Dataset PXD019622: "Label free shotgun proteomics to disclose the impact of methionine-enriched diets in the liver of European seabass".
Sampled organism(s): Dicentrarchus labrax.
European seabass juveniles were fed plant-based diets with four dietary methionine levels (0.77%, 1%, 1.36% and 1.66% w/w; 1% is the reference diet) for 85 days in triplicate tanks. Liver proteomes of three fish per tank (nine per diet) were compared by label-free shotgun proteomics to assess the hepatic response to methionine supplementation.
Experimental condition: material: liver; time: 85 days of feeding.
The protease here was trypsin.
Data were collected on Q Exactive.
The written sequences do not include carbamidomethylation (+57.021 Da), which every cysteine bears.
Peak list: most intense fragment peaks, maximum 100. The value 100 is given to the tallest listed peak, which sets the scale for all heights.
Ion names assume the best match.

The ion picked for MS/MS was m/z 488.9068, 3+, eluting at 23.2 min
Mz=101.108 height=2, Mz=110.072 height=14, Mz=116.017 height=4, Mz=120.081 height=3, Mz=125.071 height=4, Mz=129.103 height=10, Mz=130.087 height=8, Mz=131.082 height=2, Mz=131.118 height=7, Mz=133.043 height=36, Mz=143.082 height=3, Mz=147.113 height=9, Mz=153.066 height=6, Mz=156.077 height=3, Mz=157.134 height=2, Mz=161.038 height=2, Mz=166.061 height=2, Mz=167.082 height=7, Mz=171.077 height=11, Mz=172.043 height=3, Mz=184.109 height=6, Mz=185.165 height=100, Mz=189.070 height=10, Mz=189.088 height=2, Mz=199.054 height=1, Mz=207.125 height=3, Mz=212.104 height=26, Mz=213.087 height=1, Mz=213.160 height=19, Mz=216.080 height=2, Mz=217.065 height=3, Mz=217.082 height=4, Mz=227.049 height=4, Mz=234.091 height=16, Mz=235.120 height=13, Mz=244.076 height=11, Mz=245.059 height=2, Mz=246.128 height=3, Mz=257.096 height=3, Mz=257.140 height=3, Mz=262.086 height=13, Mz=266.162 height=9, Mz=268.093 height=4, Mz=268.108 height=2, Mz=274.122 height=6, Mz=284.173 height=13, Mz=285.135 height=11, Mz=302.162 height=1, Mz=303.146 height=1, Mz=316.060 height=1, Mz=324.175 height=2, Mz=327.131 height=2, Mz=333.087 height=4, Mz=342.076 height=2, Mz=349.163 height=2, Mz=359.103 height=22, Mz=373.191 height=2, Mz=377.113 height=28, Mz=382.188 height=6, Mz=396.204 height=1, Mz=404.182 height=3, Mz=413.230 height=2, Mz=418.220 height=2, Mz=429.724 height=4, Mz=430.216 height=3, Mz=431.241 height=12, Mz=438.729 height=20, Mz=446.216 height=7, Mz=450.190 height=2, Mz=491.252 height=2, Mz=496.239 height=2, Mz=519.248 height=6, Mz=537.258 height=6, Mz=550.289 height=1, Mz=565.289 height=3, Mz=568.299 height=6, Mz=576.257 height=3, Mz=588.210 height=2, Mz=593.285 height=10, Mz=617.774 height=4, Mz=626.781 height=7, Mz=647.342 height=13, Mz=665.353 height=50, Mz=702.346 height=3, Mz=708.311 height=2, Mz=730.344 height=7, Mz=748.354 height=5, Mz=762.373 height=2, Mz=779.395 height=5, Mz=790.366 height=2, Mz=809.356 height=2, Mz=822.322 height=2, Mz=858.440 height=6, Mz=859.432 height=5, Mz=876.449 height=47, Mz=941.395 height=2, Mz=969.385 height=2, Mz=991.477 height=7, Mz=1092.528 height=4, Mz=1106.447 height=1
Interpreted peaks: 101.108 = immonium K, 110.072 = immonium H, 120.081 = immonium F, 129.103 = y1-H2O, 130.087 = y1-NH3, 133.043 = immonium C(cam), 147.113 = y1, 184.109 = PN-CO internal, 185.165 = a2, 189.088 = TD-CO internal, 207.125 = PH-CO internal, 212.104 = PN internal, 213.087 = DP internal, 213.160 = b2, 217.082 = TD internal, 234.091 = CT-CO internal, 235.120 = PH internal, 244.076 = CT-H2O internal, 246.128 = IC-CO internal, 257.140 = HF-CO internal, 262.086 = CT internal, 266.162 = y2-H2O, 274.122 = IC internal, 284.173 = y2, 285.135 = HF internal, 327.131 = DPN internal, 349.163 = NPH internal, 359.103 = CTD-H2O internal, 373.191 = b3, 377.113 = CTD internal, 382.188 = PHF internal, 413.230 = y3-H2O, 430.216 = y7-NH3^2, 431.241 = y3, 438.729 = y7^2, 446.216 = PNPH internal, 496.239 = y8^2, 519.248 = PHFH internal, 550.289 = y4-H2O, 568.299 = y4, 593.285 = PNPHF internal, 617.774 = y10-H2O^2, 626.781 = y10^2, 665.353 = y5, 730.344 = PNPHFH internal, 762.373 = y6-NH3, 779.395 = y6, 876.449 = y7, 991.477 = y8, 1092.528 = y9
Likeliest peptide: VICTDPNPHFHK
Probability: 99%
Also possible: none in contention
PTMs: only the fixed ones
Molecular formula: C65H97N19O18S
Theoretical neutral mass: 1463.6980 Da
Precursor mass error: +0.4 ppm
Matched intensity: 78%
Backbone bonds with an ion: 10 of 11
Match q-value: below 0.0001
Source protein: Methyltransferase type 11 domain-containing protein (A0A8P4K567)
Protein positions: 127-138
Observed mass: 1463.699 Da